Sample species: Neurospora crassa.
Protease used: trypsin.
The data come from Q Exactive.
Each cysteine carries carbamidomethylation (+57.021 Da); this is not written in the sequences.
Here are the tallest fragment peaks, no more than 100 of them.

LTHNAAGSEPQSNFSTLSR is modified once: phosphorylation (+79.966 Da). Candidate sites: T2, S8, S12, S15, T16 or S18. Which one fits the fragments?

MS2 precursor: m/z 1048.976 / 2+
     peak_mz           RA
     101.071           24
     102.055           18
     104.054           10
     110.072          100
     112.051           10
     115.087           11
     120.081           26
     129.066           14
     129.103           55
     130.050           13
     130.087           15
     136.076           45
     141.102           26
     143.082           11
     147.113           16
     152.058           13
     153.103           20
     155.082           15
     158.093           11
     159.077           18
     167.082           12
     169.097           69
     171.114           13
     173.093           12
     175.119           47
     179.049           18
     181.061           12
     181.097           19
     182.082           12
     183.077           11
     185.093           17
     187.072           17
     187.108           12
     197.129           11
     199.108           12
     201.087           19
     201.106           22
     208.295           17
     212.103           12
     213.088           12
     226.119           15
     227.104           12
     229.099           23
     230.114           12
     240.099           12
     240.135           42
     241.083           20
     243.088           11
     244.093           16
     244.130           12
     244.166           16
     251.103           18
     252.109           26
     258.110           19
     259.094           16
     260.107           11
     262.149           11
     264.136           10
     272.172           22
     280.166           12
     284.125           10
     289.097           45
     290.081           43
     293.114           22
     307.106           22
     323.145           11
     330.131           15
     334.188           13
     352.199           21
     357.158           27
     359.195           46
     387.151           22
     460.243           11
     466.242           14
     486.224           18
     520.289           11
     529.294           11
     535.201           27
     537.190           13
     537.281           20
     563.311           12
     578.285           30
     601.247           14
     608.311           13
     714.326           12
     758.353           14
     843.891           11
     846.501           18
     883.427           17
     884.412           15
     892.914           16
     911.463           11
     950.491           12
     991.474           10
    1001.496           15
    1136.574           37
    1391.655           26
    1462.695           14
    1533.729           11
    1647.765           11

A fit to y8 at 911.463 and y10 at 1136.574 is obtained with S8 and not with S12. Looking at b3 at 352.199, b4 at 466.242 and b5 at 537.281, the match is with S8, not with T2. There is a fit between y5 at 563.311, y8 at 911.463 and y10 at 1136.574 and S8, and none between y5 at 563.311, y8 at 911.463 and y10 at 1136.574 and S15. The modification is assigned to S8: LTHNAAGS[+79.9663]EPQSNFSTLSR.

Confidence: very high
Fragment ions: 101.071 is immonium Q | 102.055 is immonium E | 110.072 is immonium H | 120.081 is immonium F | 158.093 is y1-NH3 | 175.119 is y1 | 197.129 is b2-H2O | 262.149 is y2 | 323.145 is internal-HNA | 334.188 is b3-H2O | 352.199 is b3 | 466.242 is b4 | 537.281 is b5 | 563.311 is y5 | 608.311 is b6 | 892.914 is y17-H3PO4++ | 911.463 is y8 | 1136.574 is y10 | 1391.655 is y13-H3PO4 | 1462.695 is y14-H3PO4 | 1533.729 is y15-H3PO4 | 1647.765 is y16-H3PO4